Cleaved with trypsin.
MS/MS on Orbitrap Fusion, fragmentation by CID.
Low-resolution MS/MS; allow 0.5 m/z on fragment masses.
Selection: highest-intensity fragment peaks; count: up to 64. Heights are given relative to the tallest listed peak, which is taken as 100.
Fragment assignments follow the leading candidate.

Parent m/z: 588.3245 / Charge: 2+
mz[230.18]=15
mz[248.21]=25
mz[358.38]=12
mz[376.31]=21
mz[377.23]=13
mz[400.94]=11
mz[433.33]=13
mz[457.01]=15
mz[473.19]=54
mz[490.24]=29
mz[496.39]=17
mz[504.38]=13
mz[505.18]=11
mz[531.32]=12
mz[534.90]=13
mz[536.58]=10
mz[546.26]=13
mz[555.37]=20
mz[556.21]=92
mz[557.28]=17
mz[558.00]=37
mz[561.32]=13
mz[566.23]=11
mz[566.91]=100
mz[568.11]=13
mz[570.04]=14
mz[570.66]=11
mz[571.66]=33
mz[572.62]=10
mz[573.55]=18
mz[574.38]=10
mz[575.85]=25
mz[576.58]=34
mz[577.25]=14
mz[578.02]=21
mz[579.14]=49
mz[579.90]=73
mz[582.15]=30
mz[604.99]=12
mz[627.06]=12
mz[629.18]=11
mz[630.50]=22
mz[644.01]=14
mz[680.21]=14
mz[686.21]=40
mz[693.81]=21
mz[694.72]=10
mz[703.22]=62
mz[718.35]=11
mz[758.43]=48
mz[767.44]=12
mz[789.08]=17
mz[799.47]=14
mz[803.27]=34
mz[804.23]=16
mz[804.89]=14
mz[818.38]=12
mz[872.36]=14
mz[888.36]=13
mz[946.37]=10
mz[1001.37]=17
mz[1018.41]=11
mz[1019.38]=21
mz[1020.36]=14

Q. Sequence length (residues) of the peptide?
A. Peptide length = 8 residues.

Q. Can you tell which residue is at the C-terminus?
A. R, that is, arginine.

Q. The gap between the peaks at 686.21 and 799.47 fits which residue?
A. The peaks are 113.26 apart, matching leucine or isoleucine (L/I) with residue mass 113.08.

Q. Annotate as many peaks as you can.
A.
m/z 358.38: b1
m/z 490.24: y4
m/z 579.14: precursor-18(2+)
m/z 686.21: b4
m/z 799.47: b5
m/z 818.38: y7
m/z 1001.37: b7

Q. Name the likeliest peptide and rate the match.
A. [+229.1629]-QVNDLMAR
Chance of being right: 99%
Could also be: none

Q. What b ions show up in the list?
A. b1, b4, b5 and b7.